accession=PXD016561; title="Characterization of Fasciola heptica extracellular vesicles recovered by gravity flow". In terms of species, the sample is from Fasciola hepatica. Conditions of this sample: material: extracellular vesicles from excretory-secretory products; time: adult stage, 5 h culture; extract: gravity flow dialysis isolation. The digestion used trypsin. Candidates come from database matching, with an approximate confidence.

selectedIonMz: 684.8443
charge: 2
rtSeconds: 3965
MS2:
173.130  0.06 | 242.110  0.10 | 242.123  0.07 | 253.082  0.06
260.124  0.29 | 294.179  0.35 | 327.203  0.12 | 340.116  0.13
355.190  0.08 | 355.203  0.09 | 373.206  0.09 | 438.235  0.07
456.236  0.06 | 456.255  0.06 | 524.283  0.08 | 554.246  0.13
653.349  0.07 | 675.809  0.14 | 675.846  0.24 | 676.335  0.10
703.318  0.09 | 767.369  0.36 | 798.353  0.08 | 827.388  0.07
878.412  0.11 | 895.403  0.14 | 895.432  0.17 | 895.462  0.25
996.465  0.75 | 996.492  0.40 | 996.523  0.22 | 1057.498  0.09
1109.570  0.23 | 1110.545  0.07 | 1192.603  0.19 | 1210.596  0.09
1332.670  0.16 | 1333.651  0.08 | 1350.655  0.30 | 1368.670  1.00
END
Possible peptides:
#1 TGTLTQNEMVFK [very high]
Mods: none
Calculated monoisotopic mass: 1367.6755 Da
Precursor error: -1.1 ppm
Intensity explained: 57%
Backbone bonds with an ion: 7 of 11
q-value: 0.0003
Taxon: Fasciola hepatica
Residues whose order the peaks leave open: T1-G2, N7-E8, M9-V10, F11-K12
Marked peaks:
  242.110 b3-H2O
  260.124 b3
  294.179 y2
  355.203 b4-H2O
  373.206 b4
  456.236 b5-H2O
  524.283 y4
  675.846 parent-H2O++
  676.335 parent-NH3++
  767.369 y6
  827.388 b8-H2O
  878.412 y7-NH3
  895.432 y7
  996.492 y8
  1057.498 b10-H2O
  1109.570 y9
  1192.603 y10-H2O
  1210.596 y10
  1368.670 parent